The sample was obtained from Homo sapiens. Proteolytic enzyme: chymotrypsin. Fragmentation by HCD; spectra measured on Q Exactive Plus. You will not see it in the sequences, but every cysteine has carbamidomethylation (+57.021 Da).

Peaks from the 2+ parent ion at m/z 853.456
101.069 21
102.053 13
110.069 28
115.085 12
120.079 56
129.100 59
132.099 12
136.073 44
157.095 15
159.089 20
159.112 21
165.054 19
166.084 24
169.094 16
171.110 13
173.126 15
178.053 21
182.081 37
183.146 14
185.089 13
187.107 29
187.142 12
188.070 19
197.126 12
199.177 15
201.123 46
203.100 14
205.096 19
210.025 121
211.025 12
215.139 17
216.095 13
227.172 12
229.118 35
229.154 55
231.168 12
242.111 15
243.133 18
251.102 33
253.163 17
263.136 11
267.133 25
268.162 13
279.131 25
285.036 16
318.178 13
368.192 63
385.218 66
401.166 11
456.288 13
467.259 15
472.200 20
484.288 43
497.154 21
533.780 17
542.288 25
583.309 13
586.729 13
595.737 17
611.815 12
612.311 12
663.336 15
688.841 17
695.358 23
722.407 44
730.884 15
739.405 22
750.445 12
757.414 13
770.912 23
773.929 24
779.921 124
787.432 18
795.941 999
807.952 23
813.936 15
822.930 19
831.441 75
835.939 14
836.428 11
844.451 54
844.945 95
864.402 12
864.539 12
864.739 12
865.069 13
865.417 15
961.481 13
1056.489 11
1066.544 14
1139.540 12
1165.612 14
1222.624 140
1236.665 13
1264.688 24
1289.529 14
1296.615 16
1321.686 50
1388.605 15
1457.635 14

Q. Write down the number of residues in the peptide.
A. Residue count: 15.

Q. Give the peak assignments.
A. 120.079 -> Imm-F; 166.084 -> y1; 201.123 -> a2; 203.100 -> int(TT); 229.118 -> b2; 267.133 -> y2; 368.192 -> b3-NH3; 385.218 -> b3; 456.288 -> a4; 467.259 -> b4-NH3; 484.288 -> b4; 533.780 -> b9-NH3++; 542.288 -> b9++; 583.309 -> b10-NH3++; 611.815 -> y11++; 730.884 -> y13-NH3++; 739.405 -> y13++; 770.912 -> b14++; 787.432 -> y14-NH3++; 795.941 -> y14++; 844.451 -> p-H2O++; 844.945 -> p-NH3++; 1066.544 -> b9-NH3; 1165.612 -> b10-NH3; 1222.624 -> y11; 1264.688 -> b11-NH3; 1321.686 -> y12

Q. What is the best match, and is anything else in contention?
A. DLRVPSCVRVVGTTF (99%)

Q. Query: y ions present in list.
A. y1, y2, y11, y12, y13 and y14.

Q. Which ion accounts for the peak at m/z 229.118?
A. m/z 229.118 corresponds to b2, i.e. the first 2 residues (DL), charge 1+.

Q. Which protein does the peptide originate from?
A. WD repeat-containing protein 47 (WDR47, O94967), residues 782 to 796.